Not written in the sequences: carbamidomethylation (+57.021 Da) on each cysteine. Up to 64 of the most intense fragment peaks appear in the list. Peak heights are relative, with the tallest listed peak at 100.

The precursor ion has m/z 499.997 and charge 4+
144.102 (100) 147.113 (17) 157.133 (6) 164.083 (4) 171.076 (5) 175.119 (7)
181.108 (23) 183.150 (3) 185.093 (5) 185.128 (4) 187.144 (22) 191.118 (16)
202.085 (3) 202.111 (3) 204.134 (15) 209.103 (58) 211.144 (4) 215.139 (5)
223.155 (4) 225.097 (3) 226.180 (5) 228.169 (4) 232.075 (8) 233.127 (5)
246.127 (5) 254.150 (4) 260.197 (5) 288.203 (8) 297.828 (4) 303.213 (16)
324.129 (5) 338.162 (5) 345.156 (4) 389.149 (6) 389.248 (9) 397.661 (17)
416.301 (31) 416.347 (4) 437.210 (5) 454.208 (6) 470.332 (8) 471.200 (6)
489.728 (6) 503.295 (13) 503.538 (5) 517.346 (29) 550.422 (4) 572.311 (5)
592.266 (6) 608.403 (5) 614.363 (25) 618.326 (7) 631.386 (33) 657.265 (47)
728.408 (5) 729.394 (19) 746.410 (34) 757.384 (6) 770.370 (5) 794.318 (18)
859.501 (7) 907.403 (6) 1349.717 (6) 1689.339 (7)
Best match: HAFDADHIACIDNTIRK (99%)
Molecular formula: C85H133N27O27S
Theoretical neutral mass: 1995.9585 Da
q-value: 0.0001
Protein match: High-affinity nickel-transport protein NixA (nixA, Q48262)
Residues: 44-60
Species: Helicobacter pylori
Fragment matches: y1 +K 147.113, y2 +R 303.213, y3 +I 416.301, y4 +T 517.346, y5 +N 631.386, y6 +D 746.410, y7 +I 859.501, b2 +HA 209.103, b4 +FD 471.200, b6 +AD 657.265, b7 +H 794.318, b7++ 397.661, b8 +I 907.403, b8++ 454.208, b9++ +A 489.728, y5-NH3 614.363, y6-H2O 728.408, y6-NH3 729.394, b3-H2O 338.162, a2 181.108, internal IA-CO 157.133, internal IA 185.128, internal TI-CO 187.144, internal TI 215.139, internal AC 232.075, internal ADH 324.129, internal CID 389.149

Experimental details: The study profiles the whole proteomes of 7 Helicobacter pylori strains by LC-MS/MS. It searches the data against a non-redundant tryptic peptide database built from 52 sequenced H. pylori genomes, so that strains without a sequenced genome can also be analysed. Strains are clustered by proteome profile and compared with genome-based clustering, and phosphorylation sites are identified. The sample: organism: Helicobacter pylori. Peptides were generated by digestion with trypsin.